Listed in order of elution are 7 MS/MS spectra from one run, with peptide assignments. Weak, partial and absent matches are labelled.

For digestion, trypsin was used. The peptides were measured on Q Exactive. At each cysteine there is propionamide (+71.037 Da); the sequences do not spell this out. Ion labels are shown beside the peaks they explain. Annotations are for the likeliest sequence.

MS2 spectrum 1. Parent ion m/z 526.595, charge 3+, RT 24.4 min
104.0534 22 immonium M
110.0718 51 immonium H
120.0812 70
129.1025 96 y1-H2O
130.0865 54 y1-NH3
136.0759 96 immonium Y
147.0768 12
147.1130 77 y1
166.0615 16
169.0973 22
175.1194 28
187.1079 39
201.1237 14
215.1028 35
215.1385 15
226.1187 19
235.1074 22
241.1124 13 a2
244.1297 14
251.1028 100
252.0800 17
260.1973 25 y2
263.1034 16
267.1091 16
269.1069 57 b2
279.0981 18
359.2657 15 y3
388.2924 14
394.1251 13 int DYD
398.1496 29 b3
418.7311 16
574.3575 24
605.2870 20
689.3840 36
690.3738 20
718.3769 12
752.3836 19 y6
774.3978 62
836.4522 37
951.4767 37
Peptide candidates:
1) MHELADKDYDVIK with an M+1 precursor (99%)
Monoisotopic mass: 1575.7603 Da
Order not fixed by the main ion series: M1-H2, L4-K7, D8-D10

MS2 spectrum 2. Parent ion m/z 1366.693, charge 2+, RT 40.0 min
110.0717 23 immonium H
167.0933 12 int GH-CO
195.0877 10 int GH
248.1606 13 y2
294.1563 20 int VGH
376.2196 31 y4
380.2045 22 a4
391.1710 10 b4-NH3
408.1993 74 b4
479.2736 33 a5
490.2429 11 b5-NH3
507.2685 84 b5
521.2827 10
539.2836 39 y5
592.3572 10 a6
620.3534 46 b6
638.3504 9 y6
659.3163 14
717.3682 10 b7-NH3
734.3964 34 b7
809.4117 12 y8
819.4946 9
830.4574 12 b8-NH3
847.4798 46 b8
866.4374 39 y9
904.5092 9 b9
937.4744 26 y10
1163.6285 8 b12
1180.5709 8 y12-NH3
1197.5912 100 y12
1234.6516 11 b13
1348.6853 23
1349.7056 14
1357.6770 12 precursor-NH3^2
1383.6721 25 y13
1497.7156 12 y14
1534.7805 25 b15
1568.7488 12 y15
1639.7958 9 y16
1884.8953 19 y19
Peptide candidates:
1) NVGHVINIGSTAANWPYAGGNVYGATK with an M+1 precursor (99%)
Monoisotopic mass: 2730.3514 Da
Order not fixed by the main ion series: N1-H4, S10-T11, P16-Y17, G20-N21, G24-A25, T26-K27

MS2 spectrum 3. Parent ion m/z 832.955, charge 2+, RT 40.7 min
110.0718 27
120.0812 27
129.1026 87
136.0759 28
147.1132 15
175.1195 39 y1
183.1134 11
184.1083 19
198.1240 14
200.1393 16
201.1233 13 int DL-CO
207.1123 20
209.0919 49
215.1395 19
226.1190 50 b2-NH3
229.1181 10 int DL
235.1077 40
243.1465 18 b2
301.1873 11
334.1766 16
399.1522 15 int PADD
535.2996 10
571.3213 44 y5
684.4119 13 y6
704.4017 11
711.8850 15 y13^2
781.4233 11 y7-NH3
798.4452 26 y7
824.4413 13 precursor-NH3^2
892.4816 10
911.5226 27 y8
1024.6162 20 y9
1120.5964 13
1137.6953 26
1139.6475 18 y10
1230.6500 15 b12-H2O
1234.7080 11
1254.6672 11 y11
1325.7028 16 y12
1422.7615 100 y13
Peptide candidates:
1) NKPADDLLNLPGLER (99%)
Monoisotopic mass: 1663.8893 Da
Peptide ends: one end was not made by the enzyme
Order not fixed by the main ion series: N1-K2, P11-E14

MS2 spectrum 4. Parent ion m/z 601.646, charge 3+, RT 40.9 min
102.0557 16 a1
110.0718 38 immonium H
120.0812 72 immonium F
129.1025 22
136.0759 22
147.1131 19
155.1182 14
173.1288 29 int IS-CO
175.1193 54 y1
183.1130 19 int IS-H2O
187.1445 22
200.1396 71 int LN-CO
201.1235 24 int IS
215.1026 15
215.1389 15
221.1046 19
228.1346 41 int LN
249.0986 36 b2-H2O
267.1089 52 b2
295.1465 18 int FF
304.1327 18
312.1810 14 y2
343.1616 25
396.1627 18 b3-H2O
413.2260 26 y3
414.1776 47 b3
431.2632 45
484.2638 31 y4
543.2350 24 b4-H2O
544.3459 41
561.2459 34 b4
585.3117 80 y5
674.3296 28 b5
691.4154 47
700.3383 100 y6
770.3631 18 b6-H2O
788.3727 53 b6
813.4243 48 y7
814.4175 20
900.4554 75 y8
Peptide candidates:
1) EHFFLNISLDTATHR with an M+2 precursor (50%)
2) EHFFLNLSLDTATHR with an M+2 precursor (50%)
I/L variants: identical fragment masses.

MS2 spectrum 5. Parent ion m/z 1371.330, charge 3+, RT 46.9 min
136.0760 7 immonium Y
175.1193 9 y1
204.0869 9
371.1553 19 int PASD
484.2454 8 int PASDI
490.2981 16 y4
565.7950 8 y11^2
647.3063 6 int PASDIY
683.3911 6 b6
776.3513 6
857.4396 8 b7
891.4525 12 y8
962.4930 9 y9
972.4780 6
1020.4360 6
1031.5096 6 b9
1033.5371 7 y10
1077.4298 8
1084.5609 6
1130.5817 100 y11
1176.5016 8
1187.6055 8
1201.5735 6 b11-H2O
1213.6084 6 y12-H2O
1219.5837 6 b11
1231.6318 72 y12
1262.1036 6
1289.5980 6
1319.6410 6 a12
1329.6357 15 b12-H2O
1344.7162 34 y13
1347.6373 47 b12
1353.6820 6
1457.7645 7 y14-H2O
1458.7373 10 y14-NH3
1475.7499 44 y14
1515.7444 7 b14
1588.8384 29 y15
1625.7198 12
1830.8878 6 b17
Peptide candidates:
1) YVIGHLCSSSTQPASDIYEDEGVIMITPAATNADLTTR with an M+1 precursor (90%)
Monoisotopic mass: 4109.9562 Da
Order not fixed by the main ion series: Y1-L6, S10-T11, P13-A14, S15-I17, Y18-V23, T31-D34, L35-T37

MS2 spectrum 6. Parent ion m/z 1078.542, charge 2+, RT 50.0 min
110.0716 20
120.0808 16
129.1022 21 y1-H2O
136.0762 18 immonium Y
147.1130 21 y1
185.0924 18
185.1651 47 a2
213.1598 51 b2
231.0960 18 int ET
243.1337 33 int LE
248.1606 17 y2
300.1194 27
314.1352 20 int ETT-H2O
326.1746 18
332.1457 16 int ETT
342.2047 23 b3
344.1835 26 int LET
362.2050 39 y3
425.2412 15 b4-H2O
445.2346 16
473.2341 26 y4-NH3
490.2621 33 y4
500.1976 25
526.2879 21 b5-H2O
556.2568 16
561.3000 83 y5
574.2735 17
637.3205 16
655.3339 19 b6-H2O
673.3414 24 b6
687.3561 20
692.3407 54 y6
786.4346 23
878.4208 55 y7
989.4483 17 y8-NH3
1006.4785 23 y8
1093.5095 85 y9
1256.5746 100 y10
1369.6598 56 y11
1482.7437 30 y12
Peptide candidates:
1) VLETTELLYSQWMAQNTK with an M+1 precursor (99%)
Monoisotopic mass: 2154.0667 Da
Order not fixed by the main ion series: V1-L2, T4-E6

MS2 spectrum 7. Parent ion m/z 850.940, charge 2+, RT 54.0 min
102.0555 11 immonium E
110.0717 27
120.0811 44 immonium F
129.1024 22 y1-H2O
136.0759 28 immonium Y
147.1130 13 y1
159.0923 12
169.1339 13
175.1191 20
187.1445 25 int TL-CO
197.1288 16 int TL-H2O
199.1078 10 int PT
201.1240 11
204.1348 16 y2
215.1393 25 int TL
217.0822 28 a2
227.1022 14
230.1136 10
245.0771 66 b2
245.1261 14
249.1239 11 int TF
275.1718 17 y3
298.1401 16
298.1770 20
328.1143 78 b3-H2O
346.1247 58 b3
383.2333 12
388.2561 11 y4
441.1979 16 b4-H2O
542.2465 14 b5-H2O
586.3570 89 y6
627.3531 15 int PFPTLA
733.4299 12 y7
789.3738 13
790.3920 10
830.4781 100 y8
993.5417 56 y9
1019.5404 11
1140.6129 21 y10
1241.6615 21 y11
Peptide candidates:
1) DETLTFYPFPTLAGK with an M+1 precursor (99%)
Monoisotopic mass: 1698.8505 Da
Order not fixed by the main ion series: D1-E2, P10-T11